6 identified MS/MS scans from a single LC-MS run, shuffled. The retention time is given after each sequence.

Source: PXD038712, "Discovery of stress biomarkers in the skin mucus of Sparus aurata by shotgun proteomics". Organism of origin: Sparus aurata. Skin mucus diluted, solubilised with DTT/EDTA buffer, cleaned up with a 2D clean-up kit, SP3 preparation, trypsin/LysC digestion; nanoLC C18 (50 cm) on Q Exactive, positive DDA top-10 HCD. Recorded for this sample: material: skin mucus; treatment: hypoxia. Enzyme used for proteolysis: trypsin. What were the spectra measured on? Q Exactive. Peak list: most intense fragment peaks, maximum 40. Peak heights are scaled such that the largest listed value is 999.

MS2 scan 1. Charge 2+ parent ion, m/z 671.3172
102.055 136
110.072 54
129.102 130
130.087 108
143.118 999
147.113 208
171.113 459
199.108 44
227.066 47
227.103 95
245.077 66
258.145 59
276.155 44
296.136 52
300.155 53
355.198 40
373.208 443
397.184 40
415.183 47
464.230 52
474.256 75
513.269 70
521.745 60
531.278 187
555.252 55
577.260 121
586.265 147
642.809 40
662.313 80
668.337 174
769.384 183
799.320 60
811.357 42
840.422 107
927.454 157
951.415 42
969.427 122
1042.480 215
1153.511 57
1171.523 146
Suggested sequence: GLEDSATHGTPEK (very high)
Peaks accounted for: 102.06 -> immonium E; 110.07 -> immonium H; 129.10 -> y1-H2O; 130.09 -> y1-NH3; 143.12 -> a2; 147.11 -> y1; 171.11 -> b2; 199.11 -> int(TP); 227.07 -> int(ED-H2O); 227.10 -> int(PE); 245.08 -> int(ED); 258.15 -> y2-H2O; 276.16 -> y2; 296.14 -> int(THG); 300.16 -> b3; 355.20 -> y3-H2O; 373.21 -> y3; 397.18 -> int(SATH); 415.18 -> b4; 464.23 -> y9++; 474.26 -> y4; 513.27 -> y5-H2O; 521.75 -> y10++; 531.28 -> y5; 577.26 -> y11-H2O++; 586.27 -> y11++; 642.81 -> y12++; 662.31 -> precursor-H2O++; 668.34 -> y6; 769.38 -> y7; 811.36 -> b8; 840.42 -> y8; 927.45 -> y9; 951.42 -> b10-H2O; 969.43 -> b10; 1042.48 -> y10; 1153.51 -> y11-H2O; 1171.52 -> y11
Recorded at 19.7 min

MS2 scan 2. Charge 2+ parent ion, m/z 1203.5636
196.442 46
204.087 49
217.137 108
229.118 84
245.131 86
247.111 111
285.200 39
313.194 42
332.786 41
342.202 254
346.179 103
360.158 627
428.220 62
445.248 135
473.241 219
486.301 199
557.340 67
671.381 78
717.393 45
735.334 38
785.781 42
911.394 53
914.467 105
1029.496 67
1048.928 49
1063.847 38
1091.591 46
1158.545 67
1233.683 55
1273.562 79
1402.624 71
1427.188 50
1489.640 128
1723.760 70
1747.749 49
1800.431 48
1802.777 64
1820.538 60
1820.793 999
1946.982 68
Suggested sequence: MLDLLPSFSEDEDNENAPTIR (very high)
Peaks accounted for: 217.14 -> a2; 229.12 -> int(LD); 245.13 -> b2; 342.20 -> int(LDL); 360.16 -> b3; 445.25 -> a4; 473.24 -> b4; 486.30 -> y4; 557.34 -> y5; 671.38 -> y6; 914.47 -> y8; 1029.50 -> y9; 1158.55 -> y10; 1273.56 -> y11; 1489.64 -> y13; 1802.78 -> y16-H2O; 1820.79 -> y16
Recorded at 134.4 min

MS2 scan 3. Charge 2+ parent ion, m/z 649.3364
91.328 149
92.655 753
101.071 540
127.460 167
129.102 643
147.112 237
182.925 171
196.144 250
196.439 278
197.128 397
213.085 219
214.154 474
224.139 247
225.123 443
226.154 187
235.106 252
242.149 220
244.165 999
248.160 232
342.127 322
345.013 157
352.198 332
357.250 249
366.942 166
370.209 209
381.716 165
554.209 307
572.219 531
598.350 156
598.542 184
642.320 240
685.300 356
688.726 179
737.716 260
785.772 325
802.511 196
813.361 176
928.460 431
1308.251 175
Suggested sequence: QLQPDETEIPK (very high)
Peaks accounted for: 101.07 -> a1; 129.10 -> y1-H2O; 147.11 -> y1; 214.15 -> a2; 224.14 -> b2-H2O; 225.12 -> b2-NH3; 226.15 -> y2-H2O; 242.15 -> b2; 244.17 -> y2; 342.13 -> int(PDE); 352.20 -> b3-H2O; 357.25 -> y3; 370.21 -> b3; 572.22 -> int(PDETE); 685.30 -> int(PDETEI); 928.46 -> y8
Recorded at 43.8 min

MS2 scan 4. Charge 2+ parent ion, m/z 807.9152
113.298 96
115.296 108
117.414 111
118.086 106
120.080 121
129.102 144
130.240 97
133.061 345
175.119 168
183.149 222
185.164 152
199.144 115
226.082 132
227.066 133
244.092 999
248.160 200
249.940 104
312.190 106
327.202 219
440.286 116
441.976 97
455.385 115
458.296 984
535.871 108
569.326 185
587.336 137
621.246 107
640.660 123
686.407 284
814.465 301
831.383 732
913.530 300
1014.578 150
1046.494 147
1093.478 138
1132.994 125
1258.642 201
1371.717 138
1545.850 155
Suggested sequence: DQLDETVQVEPLTK (very high)
Peaks accounted for: 129.10 -> y1-H2O; 226.08 -> b2-H2O; 227.07 -> b2-NH3; 244.09 -> b2; 248.16 -> y2; 312.19 -> int(PLT); 327.20 -> int(VQV); 440.29 -> y4-H2O; 458.30 -> y4; 569.33 -> y5-H2O; 587.34 -> y5; 686.41 -> y6; 814.47 -> y7; 913.53 -> y8; 1014.58 -> y9; 1258.64 -> y11; 1371.72 -> y12
Recorded at 78.7 min

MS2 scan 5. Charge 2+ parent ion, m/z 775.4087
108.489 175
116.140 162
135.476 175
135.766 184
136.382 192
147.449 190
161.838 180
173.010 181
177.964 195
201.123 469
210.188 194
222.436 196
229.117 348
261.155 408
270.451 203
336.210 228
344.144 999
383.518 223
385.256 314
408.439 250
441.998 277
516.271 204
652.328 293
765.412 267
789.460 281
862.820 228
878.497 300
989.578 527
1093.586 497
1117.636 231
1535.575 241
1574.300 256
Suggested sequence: IDDINTLIDLYNK (very high)
Peaks accounted for: 201.12 -> a2; 229.12 -> b2; 261.16 -> y2; 344.14 -> b3; 652.33 -> y5; 765.41 -> y6; 878.50 -> y7; 1093.59 -> y9
Recorded at 128.4 min

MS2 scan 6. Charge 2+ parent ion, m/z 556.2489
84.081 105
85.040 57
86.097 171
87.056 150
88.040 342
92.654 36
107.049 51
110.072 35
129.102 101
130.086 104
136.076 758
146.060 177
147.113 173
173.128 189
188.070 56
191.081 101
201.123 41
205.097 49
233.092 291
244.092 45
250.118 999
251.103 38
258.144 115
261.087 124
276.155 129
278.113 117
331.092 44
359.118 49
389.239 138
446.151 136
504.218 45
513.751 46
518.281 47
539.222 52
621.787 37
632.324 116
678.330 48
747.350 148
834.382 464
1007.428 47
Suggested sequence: NYSDNELEK (very high)
Peaks accounted for: 84.08 -> immonium K-NH3; 86.10 -> immonium L/I; 87.06 -> a1; 88.04 -> immonium D; 129.10 -> y1-H2O; 130.09 -> y1-NH3; 136.08 -> immonium Y; 147.11 -> y1; 233.09 -> int(YS-H2O); 244.09 -> int(NE); 250.12 -> a2; 251.10 -> int(YS); 258.14 -> y2-H2O; 261.09 -> b2-NH3; 276.16 -> y2; 278.11 -> b2; 359.12 -> int(DNE); 389.24 -> y3; 446.15 -> int(SDNE); 518.28 -> y4; 632.32 -> y5; 747.35 -> y6; 834.38 -> y7
Recorded at 23.7 min